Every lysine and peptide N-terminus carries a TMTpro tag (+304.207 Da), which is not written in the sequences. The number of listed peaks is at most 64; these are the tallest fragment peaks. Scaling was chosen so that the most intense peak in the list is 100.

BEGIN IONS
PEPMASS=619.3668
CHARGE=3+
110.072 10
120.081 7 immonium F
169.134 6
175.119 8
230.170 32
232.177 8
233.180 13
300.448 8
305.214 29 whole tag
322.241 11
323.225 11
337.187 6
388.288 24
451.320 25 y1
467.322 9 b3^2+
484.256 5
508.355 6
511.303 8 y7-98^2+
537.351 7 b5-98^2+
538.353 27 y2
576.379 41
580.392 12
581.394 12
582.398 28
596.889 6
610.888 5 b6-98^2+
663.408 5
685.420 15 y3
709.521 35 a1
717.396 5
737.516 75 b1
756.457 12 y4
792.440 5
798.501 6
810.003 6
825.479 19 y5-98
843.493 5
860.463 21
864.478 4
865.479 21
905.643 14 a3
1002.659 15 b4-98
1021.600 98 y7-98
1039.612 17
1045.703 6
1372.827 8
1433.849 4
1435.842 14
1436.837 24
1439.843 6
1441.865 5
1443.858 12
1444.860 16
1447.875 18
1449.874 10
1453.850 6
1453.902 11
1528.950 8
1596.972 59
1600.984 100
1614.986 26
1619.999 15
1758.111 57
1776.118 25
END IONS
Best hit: KPVS[Phospho]AFSK
Chance of being right: 99%
Modified residues: phosphorylation on S4; Calculated mass: 1855.0790 Da; Share of listed intensity explained: 34%; Backbone bonds with an ion: 6 of 7; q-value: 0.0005; Observed mass: 1855.079 Da; Stretches of unproven order: P2-V3

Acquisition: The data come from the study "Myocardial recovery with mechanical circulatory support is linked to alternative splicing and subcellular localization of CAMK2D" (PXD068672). Organism(s): Homo sapiens. Sample conditions: material: left ventricular myocardium. The peptides come from proteins digested with trypsin. Acquisition instrument: Q Exactive HF-X. Charge deconvolution was applied to those fragments whose charge was readable.